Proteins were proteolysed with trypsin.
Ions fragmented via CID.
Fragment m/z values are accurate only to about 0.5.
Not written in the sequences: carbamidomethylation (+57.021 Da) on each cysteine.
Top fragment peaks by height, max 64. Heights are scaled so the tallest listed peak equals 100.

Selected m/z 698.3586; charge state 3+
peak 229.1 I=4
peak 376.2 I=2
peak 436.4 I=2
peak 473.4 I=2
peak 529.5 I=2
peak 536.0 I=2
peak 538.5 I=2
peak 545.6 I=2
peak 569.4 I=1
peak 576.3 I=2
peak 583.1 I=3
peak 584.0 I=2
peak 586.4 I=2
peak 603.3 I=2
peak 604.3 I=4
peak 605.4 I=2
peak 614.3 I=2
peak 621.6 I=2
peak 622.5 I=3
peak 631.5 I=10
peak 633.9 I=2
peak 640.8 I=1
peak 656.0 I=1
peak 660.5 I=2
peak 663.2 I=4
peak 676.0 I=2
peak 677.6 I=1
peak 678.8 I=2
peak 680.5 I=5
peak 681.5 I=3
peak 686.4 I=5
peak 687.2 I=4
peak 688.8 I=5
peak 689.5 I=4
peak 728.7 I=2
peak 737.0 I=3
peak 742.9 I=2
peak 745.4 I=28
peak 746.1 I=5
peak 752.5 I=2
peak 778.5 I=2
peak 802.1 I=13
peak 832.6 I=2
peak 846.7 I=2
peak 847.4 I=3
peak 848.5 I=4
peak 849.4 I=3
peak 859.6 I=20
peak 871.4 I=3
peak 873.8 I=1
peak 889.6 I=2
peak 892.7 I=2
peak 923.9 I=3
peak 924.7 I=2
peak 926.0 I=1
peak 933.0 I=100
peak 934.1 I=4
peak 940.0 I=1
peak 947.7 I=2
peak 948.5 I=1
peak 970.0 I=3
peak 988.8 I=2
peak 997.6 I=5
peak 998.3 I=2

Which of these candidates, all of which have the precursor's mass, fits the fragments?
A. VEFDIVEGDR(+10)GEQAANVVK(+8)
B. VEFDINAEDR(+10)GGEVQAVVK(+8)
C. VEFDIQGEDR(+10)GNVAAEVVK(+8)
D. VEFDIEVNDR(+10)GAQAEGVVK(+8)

VEFDIVEGDR(+10)GEQAANVVK(+8), labeled A.

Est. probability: 99%
Peaks accounted for: 229.1 (b2), 604.3 (b5), 605.4 (b5 iso1), 631.5 (y12²⁺), 678.8 (b12²⁺), 745.4 (y14²⁺), 802.1 (y15²⁺), 848.5 (y8-H2O), 859.6 (y16²⁺), 933.0 (y17²⁺), 970.0 (b18²⁺), 997.6 (y18²⁺)